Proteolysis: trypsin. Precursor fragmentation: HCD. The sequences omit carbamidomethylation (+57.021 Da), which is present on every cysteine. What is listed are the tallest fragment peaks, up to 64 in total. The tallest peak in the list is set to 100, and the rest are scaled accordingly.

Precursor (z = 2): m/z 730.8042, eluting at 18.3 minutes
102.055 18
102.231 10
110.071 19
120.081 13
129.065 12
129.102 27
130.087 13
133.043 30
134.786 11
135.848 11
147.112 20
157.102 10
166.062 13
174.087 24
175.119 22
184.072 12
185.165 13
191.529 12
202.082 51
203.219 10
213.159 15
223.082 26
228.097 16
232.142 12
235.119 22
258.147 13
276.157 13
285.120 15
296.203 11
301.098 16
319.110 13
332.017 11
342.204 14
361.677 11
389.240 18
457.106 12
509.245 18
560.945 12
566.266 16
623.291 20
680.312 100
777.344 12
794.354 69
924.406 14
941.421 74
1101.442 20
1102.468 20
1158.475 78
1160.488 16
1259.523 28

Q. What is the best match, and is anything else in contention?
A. NSTGCFNGGGGGYGR
Posterior probability: 99%

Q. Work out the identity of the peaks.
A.
| m/z | ion |
|---|---|
| 175.119 | y1 |
| 232.142 | y2 |
| 509.245 | y5 |
| 566.266 | y6 |
| 623.291 | y7 |
| 680.312 | y8 |
| 794.354 | y9 |
| 941.421 | y10 |
| 1158.475 | y12 |
| 1259.523 | y13 |
| 202.082 | b2 |
| 184.072 | b2-H2O |
| 285.120 | b3-H2O |
| 174.087 | a2 |
| 120.081 | Imm-F |
| 133.043 | Imm-C(cam) |